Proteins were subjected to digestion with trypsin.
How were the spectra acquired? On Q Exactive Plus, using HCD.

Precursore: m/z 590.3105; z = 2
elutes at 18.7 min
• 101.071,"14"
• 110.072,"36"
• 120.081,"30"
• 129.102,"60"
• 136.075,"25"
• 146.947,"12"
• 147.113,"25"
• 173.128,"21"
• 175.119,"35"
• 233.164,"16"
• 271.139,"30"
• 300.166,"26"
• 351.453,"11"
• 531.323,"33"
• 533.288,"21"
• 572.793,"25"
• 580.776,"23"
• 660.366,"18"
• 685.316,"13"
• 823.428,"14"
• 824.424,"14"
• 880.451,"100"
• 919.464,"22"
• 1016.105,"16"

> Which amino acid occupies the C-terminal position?
It is arginine (R).

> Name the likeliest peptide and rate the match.
GK(gg)GYEGVVTR (99%)

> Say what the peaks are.
880.451  y8
175.119  y1
531.323  y5
300.166  b2
136.075  imm Y
660.366  y6
824.424  y7 M+1
823.428  y7

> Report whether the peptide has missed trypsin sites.
No, none.